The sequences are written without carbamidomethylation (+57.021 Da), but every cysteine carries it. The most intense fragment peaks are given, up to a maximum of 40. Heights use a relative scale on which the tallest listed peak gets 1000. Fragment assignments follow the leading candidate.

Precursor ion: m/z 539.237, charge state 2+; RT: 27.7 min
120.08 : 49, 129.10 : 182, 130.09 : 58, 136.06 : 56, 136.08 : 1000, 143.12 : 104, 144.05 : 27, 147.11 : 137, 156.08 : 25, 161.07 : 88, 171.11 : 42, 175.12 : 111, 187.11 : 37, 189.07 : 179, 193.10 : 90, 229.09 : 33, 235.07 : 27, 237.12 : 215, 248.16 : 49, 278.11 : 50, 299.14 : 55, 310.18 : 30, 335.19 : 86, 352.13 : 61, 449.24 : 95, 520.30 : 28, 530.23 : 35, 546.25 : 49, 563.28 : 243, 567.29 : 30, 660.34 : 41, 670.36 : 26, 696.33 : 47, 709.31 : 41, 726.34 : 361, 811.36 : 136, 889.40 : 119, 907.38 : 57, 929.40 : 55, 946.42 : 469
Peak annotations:
147.11 y1 +K
248.16 y2 +T
335.19 y3 +S
449.24 y4 +N
563.28 y5 +N
726.34 y6 +Y
889.40 y7 +Y
946.42 y8 +G
189.07 b2 +MG
352.13 b3 +Y
129.10 y1-H2O
130.09 y1-NH3
546.25 y5-NH3
709.31 y6-NH3
929.40 y8-NH3
161.07 a2
530.23 parent-H2O²⁺
229.09 internal NN
278.11 internal YN
136.08 Imm-Y
Rank 1: MGYYNNSTK
Estimated probability: 0.99
Also possible: nothing close
Modifications: none
Calculated mass: 1076.4597 Da
Bond coverage: 8 of 8
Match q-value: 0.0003
Source protein: Tyrosine-protein kinase Lyn (LYN, P07948)
Residues: 263-271
Order not shown by the fragments: none

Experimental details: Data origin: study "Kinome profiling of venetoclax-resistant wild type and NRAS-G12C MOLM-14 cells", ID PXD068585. The sample under study is from Homo sapiens. Experimental condition: strain: MOLM-14; material: cells; genotype: NRAS G12C; extract: multiplexed kinase inhibitor bead enrichment. Peptides were generated by digestion with trypsin. MS/MS on Q Exactive HF, fragmentation by HCD.